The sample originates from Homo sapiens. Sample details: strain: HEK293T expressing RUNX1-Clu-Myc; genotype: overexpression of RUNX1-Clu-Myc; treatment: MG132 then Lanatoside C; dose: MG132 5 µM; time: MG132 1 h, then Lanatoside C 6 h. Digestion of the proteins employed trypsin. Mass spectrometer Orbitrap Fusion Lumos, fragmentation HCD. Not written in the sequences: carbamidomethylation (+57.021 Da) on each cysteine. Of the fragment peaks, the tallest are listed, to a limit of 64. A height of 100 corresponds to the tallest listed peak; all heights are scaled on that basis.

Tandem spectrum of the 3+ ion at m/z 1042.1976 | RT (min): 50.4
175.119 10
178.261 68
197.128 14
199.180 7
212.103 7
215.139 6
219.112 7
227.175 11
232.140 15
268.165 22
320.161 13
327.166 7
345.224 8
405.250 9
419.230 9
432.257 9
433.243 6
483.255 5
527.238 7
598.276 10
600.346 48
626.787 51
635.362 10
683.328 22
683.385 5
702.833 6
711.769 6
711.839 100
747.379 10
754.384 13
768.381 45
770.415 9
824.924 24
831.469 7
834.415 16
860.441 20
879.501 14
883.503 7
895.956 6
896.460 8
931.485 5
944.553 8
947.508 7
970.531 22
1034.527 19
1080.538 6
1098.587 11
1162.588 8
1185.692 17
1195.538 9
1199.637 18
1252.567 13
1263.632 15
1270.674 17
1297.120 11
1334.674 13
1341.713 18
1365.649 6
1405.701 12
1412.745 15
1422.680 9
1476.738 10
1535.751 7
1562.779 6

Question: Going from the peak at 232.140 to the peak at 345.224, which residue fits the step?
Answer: Taking the difference yields 113.084, in agreement with leucine or isoleucine (L/I), residue mass 113.084.

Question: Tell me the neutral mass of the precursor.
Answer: The value is 3123.571 Da, the product of (m/z − 1.00728) and 3.

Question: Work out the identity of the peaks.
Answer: 175.119 is y1 +R; 232.140 is y2 +G; 345.224 is y3 +L; 432.257 is y4 +S; 600.346 is y6 +PA; 747.379 is y7 +M(+15.99); 834.415 is y8 +S; 1034.527 is y10 +SL; 1162.588 is y11 +Q; 1263.632 is y12 +T; 1334.674 is y13 +A; 1405.701 is y14 +A; 1476.738 is y15 +A; 527.238 is b10^2+; 1195.538 is b12 +AA; 598.276 is b12^2+; 1252.567 is b13 +G; 626.787 is b13^2+; 1365.649 is b14 +I; 683.328 is b14^2+; 1422.680 is b15 +G; 711.839 is b15^2+; 1535.751 is b16 +L; 768.381 is b16^2+; 824.924 is b17^2+ +L; 860.441 is b18^2+ +A; 895.956 is b19^2+ +A; 931.485 is b20^2+ +A; 683.385 is y7-CH4SO; 770.415 is y8-CH4SO; 883.503 is y9-CH4SO; 970.531 is y10-CH4SO; 1098.587 is y11-CH4SO; 1199.637 is y12-CH4SO; 1270.674 is y13-CH4SO; 1341.713 is y14-CH4SO; 1412.745 is y15-CH4SO; 702.833 is b15-H2O^2+; 1080.538 is b23-H2O^2+; 199.180 is int(LL-CO); 227.175 is int(LL); 896.460 is b19^2+ M+1

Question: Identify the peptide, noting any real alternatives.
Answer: DSQGHGRDLSAAGIGLLAAATQSLSM(+15.99)PASLGR
Confidence: firm, 99%
Alternatives: none close